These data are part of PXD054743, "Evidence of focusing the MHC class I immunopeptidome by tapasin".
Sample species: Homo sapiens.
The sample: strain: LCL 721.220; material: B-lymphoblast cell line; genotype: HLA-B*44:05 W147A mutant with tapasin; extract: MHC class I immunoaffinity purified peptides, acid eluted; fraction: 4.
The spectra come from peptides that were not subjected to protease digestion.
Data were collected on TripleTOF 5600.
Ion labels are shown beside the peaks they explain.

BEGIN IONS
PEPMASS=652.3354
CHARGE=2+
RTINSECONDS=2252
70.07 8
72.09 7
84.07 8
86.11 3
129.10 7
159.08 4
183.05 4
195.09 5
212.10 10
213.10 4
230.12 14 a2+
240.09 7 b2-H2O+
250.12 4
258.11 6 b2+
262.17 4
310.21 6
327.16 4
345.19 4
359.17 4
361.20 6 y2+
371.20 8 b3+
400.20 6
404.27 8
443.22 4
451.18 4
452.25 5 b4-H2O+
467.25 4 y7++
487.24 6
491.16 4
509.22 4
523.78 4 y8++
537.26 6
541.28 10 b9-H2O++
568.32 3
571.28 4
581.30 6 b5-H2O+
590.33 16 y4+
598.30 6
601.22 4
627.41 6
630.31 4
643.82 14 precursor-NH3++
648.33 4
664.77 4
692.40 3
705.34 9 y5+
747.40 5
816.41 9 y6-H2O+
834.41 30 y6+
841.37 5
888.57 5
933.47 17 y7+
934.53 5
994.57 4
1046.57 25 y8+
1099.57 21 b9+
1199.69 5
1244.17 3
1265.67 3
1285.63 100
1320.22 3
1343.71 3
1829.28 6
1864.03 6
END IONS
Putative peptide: QELVEDKTRW (99%)
Chemical formula: C57H90N16O19 | Theoretical neutral mass: 1302.6568 Da | Mass error: -0.4 ppm | Matched intensity: 40% | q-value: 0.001 | Organism: Homo sapiens | Order not fixed by the main ion series: Q1-E2, K7-T8